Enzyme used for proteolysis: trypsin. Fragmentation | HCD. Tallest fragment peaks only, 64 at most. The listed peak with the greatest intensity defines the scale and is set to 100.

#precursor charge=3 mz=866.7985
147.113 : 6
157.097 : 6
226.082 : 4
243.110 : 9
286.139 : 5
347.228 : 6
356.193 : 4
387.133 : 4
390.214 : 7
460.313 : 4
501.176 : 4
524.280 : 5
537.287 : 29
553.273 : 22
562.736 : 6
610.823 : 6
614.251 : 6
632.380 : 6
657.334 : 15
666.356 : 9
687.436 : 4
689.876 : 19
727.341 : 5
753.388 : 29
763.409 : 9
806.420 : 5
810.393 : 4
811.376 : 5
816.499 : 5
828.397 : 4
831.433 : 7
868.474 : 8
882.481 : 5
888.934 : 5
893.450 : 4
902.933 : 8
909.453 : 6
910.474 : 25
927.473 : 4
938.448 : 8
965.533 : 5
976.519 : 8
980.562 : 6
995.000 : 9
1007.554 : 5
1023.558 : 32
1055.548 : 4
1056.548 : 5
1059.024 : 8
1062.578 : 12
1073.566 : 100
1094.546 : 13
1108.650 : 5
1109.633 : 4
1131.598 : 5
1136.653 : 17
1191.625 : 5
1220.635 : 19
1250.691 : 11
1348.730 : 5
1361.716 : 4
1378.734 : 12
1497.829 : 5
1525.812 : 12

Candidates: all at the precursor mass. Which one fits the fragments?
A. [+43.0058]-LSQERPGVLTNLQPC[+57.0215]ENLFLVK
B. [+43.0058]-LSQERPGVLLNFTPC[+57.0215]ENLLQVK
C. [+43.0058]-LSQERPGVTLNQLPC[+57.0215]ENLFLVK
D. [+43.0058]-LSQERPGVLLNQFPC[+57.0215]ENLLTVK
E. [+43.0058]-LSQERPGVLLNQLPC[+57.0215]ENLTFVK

Answer: D ([+43.0058]-LSQERPGVLLNQFPC[+57.0215]ENLLTVK). Matched b and y ions: 5 for A, 8 for B, 4 for C, 19 for D and 11 for E.

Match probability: 99%
Ion assignments: y(9) (1073.566), b(9) (1023.558), y(9) 2+ (537.287), b(8) (910.474), y(10) (1220.635), b(12) 2+ (689.876), b(10) (1136.653), b(5) (657.334), b(13) (1525.812), b(12) (1378.734), b(11) (1250.691), int(NQ) (243.110), b(13) 2+ (763.409), y(8) (976.519), y(3) (347.228), b(1) (157.097), y(1) (147.113), y(10) 2+ (610.823), a(8) (882.481), y(9)-NH3 (1056.548), int(PC[+57.0215]ENLL) (727.341), a(10) (1108.650), int(PC[+57.0215]E) (387.133), b(8)-NH3 (893.450), int(PC[+57.0215]EN) (501.176), int(LNQ) (356.193), y(4) (460.313), y(6) (687.436), b(12)-NH3 (1361.716), y(9)-H2O (1055.548)